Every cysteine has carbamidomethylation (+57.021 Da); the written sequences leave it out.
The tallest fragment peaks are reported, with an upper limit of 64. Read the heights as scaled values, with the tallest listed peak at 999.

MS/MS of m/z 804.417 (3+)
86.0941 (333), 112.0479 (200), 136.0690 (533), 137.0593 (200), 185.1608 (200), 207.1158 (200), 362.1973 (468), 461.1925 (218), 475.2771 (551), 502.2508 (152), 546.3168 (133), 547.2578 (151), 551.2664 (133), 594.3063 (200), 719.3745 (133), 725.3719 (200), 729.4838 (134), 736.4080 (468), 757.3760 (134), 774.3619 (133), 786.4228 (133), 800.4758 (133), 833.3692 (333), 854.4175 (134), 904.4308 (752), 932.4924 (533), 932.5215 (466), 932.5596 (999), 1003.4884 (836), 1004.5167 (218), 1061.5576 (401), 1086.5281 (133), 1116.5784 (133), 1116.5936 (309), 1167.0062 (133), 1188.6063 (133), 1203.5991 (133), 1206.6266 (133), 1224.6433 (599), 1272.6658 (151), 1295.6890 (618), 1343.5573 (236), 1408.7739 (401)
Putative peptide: TQGAAAFEGAVIAYEPVW[Trp->Kynurenin]AIGTGK (confidence 0.40)
Assignments: 86.0941: imm. L/I; 362.1973: y4; 546.3168: y6; 719.3745: y7-NH3; 736.4080: y7; 833.3692: b9; 904.4308: b10; 932.5215: y9; 1003.4884: b11; 1061.5576: y10; 1116.5784: b12; 1206.6266: y11-H2O; 1224.6433: y11; 1408.7739: y13

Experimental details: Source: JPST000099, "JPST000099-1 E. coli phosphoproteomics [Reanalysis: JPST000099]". Taxon: Escherichia coli. The sample: extract: phosphopeptide enrichment. The enzyme used for digestion was trypsin. The mass spectrometer was TripleTOF 5600.